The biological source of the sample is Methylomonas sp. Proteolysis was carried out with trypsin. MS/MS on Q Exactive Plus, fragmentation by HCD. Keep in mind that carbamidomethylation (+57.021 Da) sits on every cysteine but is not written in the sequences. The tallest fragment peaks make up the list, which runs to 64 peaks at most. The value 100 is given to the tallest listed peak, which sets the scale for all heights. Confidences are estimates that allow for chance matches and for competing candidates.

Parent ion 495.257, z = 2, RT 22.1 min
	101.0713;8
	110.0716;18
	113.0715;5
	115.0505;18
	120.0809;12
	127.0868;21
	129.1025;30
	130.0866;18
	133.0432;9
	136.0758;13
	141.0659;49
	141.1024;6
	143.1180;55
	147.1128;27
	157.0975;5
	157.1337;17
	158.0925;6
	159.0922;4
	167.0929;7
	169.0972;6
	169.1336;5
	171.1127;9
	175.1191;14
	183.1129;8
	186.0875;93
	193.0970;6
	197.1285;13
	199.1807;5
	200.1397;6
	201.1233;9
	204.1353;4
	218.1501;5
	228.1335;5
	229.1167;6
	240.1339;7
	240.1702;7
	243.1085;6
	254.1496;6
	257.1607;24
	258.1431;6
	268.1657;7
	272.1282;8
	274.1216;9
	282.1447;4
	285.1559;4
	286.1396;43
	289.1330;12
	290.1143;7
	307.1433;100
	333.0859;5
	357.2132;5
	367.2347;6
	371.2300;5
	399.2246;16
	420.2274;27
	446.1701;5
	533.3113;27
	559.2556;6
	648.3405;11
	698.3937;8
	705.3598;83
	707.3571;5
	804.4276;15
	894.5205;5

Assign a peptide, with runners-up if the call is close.
GGAVGDLLCK - almost certain, 99%

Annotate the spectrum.
| m/z | ion |
|---|---|
| 147.1128 | y(1) +K |
| 307.1433 | y(2) +C |
| 420.2274 | y(3) +L |
| 533.3113 | y(4) +L |
| 648.3405 | y(5) +D |
| 705.3598 | y(6) +G |
| 804.4276 | y(7) +V |
| 115.0505 | b(2) +GG |
| 186.0875 | b(3) +A |
| 285.1559 | b(4) +V |
| 129.1025 | y(1)-18 |
| 130.0866 | y(1)-17 |
| 289.1330 | y(2)-18 |
| 290.1143 | y(2)-17 |
| 158.0925 | a(3) |
| 257.1607 | a(4) |
| 143.1180 | AV-28 internal |
| 157.0975 | VG internal |
| 171.1127 | AV internal |
| 201.1233 | DL-28 internal |
| 228.1335 | GAV internal |
| 229.1167 | DL internal |
| 274.1216 | LC internal |
| 286.1396 | GDL internal |
| 399.2246 | GDLL internal |
| 133.0432 | immonium C(cam) |

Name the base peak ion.
The signal at m/z 307.1433 corresponds to y(2), namely the last 2 residues (CK), charge 1+.